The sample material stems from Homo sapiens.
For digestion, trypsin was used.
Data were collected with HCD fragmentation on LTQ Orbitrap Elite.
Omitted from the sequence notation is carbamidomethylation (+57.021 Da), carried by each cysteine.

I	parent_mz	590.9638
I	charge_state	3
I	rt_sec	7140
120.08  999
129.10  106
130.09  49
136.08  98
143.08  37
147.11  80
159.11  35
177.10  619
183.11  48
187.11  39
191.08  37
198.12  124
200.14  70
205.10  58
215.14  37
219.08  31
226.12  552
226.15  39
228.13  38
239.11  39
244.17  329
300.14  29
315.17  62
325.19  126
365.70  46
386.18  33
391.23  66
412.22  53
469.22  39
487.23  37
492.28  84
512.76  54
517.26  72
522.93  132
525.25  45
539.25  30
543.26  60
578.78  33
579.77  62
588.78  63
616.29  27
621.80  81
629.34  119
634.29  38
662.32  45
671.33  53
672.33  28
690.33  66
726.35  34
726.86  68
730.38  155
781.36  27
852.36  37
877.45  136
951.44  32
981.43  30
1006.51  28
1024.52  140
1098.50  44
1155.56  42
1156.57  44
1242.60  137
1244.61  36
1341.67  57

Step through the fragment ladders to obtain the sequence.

The 3+ precursor ion, m/z 590.9638, has neutral mass 1769.870 Da.

y ions in order from the C-terminus, measured from water plus a proton (19.018):
y1 147.11: +128.09 = K
y2 244.17: +97.06 = P
y3 391.23: +147.06 = F
y4 492.28: +101.05 = T
y5 629.34: +137.06 = H
y6 730.38: +101.04 = T
y7 877.45: +147.07 = F
y8 1024.52: +147.07 = F
y9 1155.56: +131.04 = M
y10 1242.60: +87.04 = S
y11 1341.67: +99.07 = V
The whole peptide (MH+) lies 429.21 above the last y ion, matching a stretch of undetermined residues

What the steps support is {429.21}VSMFFTHTFPK; they leave the rest open.

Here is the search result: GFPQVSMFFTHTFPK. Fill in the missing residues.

GFPQ weighs 429.201, for the gap of 429.21.
Total: 1769.860 Da calculated, 1769.870 Da from the precursor.

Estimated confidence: 99%
Fragment ions: Imm-F = 120.08; a2 = 177.10; int. PQ = 226.12; y2 = 244.17; y6 = 730.38; y8 = 1024.52; y10 = 1242.60; y7 = 877.45; y13+++ = 522.93; int. PQV = 325.19; int. PQ-CO = 198.12; y5 = 629.34; y1-H2O = 129.10; y4 = 492.28; y10++ = 621.80; y1 = 147.11; int. QV-CO = 200.14; y12-NH3++ = 726.86; y3 = 391.23; int. PQVSMF = 690.33; y5++ = 315.17; int. PQVSM = 543.26; b2 = 205.10; y11 = 1341.67; y8++ = 512.76; int. PQVS = 412.22; y11++ = 671.33; y1-NH3 = 130.09; y6++ = 365.70; y11-H2O++ = 662.32; y9 iso1 = 1156.57; y9 = 1155.56; int. VS = 187.11; int. TH = 239.11; int. QV = 228.13; int. FTHT = 487.23; int. SM-CO = 191.08; int. VS-CO = 159.11; y12-H2O++ = 726.35; int. FTH = 386.18; int. SM = 219.08; y8-H2O = 1006.51